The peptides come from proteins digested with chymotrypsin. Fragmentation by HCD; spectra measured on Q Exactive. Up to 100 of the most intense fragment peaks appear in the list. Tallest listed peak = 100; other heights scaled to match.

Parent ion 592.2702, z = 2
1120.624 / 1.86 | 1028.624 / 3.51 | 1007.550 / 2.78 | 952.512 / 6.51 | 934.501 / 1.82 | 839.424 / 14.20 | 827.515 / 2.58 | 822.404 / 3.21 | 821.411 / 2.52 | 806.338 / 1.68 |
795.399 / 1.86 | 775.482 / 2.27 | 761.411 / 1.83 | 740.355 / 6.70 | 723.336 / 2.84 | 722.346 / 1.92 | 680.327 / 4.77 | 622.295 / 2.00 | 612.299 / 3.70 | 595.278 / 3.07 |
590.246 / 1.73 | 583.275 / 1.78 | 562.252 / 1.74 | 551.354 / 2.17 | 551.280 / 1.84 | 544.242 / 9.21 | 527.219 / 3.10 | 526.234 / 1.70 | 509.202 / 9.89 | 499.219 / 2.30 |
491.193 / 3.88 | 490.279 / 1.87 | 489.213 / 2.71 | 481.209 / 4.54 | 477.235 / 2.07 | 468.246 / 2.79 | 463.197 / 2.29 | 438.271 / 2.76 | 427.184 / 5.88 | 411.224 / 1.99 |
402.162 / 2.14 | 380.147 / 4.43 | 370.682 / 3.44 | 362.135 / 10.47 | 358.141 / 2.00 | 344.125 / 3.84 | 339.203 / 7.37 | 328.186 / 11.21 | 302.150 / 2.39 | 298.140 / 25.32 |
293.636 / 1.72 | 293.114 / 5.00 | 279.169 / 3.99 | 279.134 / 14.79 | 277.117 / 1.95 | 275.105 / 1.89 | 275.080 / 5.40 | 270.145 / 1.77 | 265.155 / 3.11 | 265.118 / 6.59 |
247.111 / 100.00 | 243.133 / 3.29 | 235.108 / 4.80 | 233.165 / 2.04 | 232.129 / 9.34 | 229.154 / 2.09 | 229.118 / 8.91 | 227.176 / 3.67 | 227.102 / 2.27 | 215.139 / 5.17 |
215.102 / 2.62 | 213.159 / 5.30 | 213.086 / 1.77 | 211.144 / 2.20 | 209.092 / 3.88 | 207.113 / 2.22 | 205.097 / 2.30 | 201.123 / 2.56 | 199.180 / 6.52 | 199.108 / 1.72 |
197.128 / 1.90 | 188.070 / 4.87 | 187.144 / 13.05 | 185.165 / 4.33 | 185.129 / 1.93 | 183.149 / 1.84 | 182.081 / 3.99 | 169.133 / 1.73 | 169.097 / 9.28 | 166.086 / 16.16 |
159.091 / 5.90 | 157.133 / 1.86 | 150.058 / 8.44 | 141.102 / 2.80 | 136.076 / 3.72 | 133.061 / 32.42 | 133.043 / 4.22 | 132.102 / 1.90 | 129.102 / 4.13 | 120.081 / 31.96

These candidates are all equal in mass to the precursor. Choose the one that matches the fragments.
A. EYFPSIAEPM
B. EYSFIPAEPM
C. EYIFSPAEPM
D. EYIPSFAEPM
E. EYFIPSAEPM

Option B.

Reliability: firm
Ions assigned:
120.081 → immonium F
136.076 → immonium Y
150.058 → y1
247.111 → y2
265.118 → a2
275.105 → b2-H2O
293.114 → b2
298.140 → int(PAE)
358.141 → y3-H2O
362.135 → b3-H2O
380.147 → b3
411.224 → int(IPAE)
499.219 → a4
509.202 → b4-H2O
526.234 → y5-H2O
527.219 → b4
544.242 → y5
622.295 → b5-H2O